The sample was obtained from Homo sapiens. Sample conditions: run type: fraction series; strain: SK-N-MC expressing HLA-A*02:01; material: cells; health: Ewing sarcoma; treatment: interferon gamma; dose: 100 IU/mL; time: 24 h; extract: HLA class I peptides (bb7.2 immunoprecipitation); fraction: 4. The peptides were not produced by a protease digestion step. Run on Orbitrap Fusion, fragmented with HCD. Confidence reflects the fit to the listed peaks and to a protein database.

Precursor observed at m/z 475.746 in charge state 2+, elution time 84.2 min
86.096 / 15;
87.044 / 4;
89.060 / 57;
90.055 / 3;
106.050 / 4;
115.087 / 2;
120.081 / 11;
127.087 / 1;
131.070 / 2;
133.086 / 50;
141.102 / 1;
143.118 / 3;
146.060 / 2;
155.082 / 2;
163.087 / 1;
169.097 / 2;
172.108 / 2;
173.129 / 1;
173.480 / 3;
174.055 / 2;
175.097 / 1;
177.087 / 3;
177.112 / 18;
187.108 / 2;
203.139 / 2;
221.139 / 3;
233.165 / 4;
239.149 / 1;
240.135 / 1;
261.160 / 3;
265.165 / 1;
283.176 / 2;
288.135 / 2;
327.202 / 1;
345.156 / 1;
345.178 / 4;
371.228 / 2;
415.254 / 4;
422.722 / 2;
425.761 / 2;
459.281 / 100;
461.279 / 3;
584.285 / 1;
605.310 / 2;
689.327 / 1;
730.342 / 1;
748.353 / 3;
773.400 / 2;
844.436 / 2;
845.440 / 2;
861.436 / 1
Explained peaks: 90.055 = y(1) +A; 203.139 = y(2) +L; 748.353 = b(7); 861.436 = b(8) +L; 730.342 = b(7)-H2O; 143.118 = a(2); 86.096 = immonium L/I; 120.081 = immonium F
Peptide: GLFEETALA
Confidence in the match: strong
Elemental formula: C43H67N9O15 | Bonds covered: 2 of 8 | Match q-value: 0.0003 | Residues the ladder does not order: G1-A7